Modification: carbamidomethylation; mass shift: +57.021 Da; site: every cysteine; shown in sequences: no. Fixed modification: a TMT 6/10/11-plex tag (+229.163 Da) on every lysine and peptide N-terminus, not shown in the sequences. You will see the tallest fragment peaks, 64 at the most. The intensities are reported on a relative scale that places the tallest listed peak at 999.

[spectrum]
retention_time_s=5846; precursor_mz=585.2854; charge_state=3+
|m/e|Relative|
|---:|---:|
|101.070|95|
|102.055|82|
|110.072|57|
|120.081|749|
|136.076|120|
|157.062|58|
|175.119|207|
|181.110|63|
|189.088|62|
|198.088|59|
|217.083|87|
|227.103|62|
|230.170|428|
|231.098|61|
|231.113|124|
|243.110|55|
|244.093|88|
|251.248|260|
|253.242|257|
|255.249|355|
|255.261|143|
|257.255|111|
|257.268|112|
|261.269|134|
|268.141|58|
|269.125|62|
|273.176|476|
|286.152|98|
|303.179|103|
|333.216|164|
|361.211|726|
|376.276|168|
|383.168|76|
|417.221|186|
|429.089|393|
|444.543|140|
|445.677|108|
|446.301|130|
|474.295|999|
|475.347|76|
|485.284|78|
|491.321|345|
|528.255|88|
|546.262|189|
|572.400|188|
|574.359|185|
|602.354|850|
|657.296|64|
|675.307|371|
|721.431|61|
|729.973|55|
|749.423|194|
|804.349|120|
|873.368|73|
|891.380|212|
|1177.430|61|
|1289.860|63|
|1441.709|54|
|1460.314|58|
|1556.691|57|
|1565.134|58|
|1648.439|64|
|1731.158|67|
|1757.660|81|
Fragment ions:
474.295 → b2
602.354 → b3
120.081 → imm. F
361.211 → b1
230.170 → whole tag
675.307 → y5
891.380 → y7
175.119 → y1
749.423 → b4
546.262 → y4
417.221 → y3
574.359 → a3
333.216 → a1
446.301 → a2
804.349 → y6
303.179 → y2
286.152 → y2-NH3
101.070 → imm. Q
528.255 → y4-H2O
244.093 → int EN
217.083 → int SE
102.055 → imm. E
873.368 → y7-H2O
657.296 → y5-H2O
189.088 → int SE-CO
721.431 → a4
243.110 → int NQ
ID: MLQFNSEEENQR 99%
Formula: C70[13C]4H117N20[15N]O26S | Matched intensity: 58% | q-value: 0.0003 | Protein match: Carbonic anhydrase (A0A3Q2E7X8) | Protein positions: 229-240 | Protein's organism: Cyprinodon variegatus | Observed mass: 1752.834 Da

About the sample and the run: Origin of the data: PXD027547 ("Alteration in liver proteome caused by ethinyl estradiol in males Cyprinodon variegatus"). Organism: Cyprinodon variegatus. Experimental condition: run type: fraction series; material: liver; sex: male; TMT mix: 5 ethinyl estradiol 100 ng/L pools and 5 solvent control (DMSO) pools; time: 7 days exposure. Proteolytic enzyme: trypsin. MS used: LTQ Orbitrap Elite.